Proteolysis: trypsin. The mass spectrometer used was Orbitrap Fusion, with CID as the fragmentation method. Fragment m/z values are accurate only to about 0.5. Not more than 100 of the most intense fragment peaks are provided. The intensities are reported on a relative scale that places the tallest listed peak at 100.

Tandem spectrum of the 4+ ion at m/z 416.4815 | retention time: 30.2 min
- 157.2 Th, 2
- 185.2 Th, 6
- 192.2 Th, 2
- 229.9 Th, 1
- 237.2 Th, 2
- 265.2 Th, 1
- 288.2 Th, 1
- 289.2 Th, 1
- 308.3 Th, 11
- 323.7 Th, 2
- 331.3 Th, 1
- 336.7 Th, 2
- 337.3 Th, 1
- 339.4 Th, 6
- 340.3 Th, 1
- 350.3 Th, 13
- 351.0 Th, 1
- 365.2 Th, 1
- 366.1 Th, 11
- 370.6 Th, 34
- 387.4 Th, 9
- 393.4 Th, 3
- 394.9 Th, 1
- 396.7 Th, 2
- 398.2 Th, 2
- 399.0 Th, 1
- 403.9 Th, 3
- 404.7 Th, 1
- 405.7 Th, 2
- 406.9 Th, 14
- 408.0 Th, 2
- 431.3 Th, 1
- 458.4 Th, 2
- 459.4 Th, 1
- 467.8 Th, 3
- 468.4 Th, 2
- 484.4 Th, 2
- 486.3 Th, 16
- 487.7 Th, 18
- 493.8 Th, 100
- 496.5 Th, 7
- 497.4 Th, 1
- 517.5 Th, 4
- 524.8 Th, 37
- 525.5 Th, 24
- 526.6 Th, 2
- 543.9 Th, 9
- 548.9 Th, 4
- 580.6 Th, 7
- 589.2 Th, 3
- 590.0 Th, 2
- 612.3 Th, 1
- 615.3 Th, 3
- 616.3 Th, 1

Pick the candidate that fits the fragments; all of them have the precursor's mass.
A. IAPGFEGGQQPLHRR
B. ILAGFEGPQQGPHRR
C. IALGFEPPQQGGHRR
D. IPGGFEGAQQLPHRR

Choice A, IAPGFEGGQQPLHRR.

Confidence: very high
Explained peaks: 524.8 y(9)++ | 486.3 b(5) | 350.3 y(9)+++ | 308.3 b(6)++ | 387.4 y(10)-H2O+++ | 496.5 y(8)++ | 339.4 b(4) | 185.2 b(2) | 517.5 y(14)+++ | 467.8 y(7)++ | 403.9 y(6)++ | 615.3 b(6) | 336.7 b(7)++ | 616.3 b(6) isotope